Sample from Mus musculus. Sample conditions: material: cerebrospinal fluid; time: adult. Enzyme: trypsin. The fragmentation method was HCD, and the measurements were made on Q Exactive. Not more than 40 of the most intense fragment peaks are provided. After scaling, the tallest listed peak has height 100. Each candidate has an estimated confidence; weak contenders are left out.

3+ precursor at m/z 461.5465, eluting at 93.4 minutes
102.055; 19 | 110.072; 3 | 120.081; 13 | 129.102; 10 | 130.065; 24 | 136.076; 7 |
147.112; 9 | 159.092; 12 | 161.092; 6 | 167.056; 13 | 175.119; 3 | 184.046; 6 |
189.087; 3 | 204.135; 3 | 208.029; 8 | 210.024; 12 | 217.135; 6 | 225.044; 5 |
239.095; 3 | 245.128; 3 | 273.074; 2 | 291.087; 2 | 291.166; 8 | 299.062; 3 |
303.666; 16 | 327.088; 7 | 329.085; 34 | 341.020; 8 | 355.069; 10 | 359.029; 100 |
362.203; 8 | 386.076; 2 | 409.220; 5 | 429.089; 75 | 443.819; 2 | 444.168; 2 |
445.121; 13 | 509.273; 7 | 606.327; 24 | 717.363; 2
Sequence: TSEGSWEPFASGK
Reliability: 99%
Mods: none
Chemical formula: C61H87N15O22
Calculated mass: 1381.6150 Da
Error: +1.9 ppm
Explained intensity: 29%
Bond coverage: 7 of 12
Taxon: Mus musculus
Ions assigned:
| m/z | ion |
|---|---|
| 606.327 | y6 |
| 102.055 | imm(E) |
| 303.666 | y6²⁺ |
| 120.081 | imm(F) |
| 159.092 | imm(W) |
| 129.102 | y1-H2O |
| 147.112 | y1 |
| 291.166 | y3 |
| 362.203 | y4 |
| 509.273 | y5 |
| 161.092 | a2 |
| 189.087 | b2 |
| 204.135 | y2 |
| 444.168 | b5-H2O |
| 717.363 | y7-H2O |